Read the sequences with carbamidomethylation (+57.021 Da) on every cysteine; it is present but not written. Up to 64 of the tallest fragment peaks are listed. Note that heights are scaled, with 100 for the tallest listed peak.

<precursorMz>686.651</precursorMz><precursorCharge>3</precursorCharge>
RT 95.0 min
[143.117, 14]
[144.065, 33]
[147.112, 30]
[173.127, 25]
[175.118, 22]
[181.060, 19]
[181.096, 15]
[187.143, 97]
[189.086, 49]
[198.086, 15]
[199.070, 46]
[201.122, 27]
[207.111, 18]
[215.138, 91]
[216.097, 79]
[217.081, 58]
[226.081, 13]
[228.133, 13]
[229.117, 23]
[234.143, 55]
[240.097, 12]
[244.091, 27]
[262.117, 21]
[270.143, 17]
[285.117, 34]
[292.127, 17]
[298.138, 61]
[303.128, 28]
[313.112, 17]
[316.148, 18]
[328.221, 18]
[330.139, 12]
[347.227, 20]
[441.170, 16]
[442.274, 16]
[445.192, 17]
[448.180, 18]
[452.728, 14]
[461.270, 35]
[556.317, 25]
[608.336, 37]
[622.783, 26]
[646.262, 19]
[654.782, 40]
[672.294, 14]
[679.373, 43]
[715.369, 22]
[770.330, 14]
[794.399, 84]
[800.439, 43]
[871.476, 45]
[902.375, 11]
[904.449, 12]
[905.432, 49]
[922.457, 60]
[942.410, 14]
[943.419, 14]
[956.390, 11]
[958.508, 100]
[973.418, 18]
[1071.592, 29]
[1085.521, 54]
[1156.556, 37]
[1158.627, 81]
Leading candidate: DTVENSQQAYQDAFNISK
ID confidence: secure, 99%
Bond coverage: 14 of 17 | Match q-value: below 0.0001 | Protein match: Tyrosine 3-monooxygenase/tryptophan 5-monooxygenase activation protein beta (YWHAB, A0A671UQC4) | Protein positions: 140-157 | Stretches of unproven order: D1-T2, N5-S6
Peak identities: 794.399 is y7 | 216.097 is int(SQ) | 298.138 is b3-H2O | 922.457 is y8 | 217.081 is b2 | 234.143 is y2 | 1085.521 is y9 | 189.086 is a2 | 905.432 is y8-NH3 | 199.070 is b2-H2O | 679.373 is y6 | 608.336 is y5 | 1156.556 is y10 | 461.270 is y4 | 147.112 is y1 | 244.091 is int(EN) | 201.122 is int(TV) | 173.127 is int(TV-CO) | 229.117 is int(VE) | 262.117 is int(FN) | 347.227 is y3 | 646.262 is b6 | 973.418 is b9 | 316.148 is b3 | 448.180 is int(DAFN) | 292.127 is int(YQ) | 445.192 is b4 | 198.086 is int(SQ-H2O) | 452.728 is y8-H2O++ | 228.133 is int(NI) | 226.081 is int(EN-H2O) | 330.139 is int(NSQ) | 904.449 is y8-H2O | 902.375 is b8 | 956.390 is b9-NH3

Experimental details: Sample origin: Sparus aurata. Recorded for this sample: material: skin mucus; treatment: hypoxia. Protease: trypsin. Instrument | Q Exactive.